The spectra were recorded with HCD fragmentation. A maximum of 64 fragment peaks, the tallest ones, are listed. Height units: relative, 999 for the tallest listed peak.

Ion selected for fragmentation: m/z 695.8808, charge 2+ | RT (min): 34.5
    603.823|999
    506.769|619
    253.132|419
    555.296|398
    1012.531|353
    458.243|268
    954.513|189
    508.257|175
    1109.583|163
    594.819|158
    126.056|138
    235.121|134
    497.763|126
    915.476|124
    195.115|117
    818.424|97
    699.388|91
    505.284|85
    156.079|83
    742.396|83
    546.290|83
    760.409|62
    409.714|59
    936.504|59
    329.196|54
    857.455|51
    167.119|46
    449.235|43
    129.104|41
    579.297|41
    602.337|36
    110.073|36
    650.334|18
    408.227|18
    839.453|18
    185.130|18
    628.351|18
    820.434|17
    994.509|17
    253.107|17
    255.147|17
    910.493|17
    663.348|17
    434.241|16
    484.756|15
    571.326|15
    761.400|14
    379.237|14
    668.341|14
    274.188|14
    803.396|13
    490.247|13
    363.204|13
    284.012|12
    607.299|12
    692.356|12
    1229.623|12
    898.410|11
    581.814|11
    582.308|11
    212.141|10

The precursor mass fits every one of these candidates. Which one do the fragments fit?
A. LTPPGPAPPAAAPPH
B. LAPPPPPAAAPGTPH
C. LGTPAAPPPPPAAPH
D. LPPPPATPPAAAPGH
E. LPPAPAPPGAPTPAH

Which one? B, LAPPPPPAAAPGTPH. Matches (b and y ions) = 2 for A, 16 for B, 2 for C, 3 for D and 7 for E.

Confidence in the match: 99%
Fragment assignments: 110.073 [imm(H)] | 156.079 [y1] | 167.119 [b2-H2O] | 185.130 [b2] | 195.115 [int PP] | 235.121 [y2-H2O] | 253.132 [y2] | 363.204 [int APPP] | 379.237 [b4] | 408.227 [int PPAAA] | 409.714 [y9^2+] | 434.241 [int PPPAA] | 449.235 [y10-H2O^2+] | 458.243 [y10^2+] | 490.247 [y5-H2O] | 497.763 [y11-H2O^2+] | 505.284 [int PPPAAA] | 506.769 [y11^2+] | 508.257 [y5] | 546.290 [y12-H2O^2+] | 555.296 [y12^2+] | 579.297 [y6] | 594.819 [y13-H2O^2+] | 603.823 [y13^2+] | 650.334 [y7] | 818.424 [y9] | 915.476 [y10] | 1012.531 [y11] | 1109.583 [y12]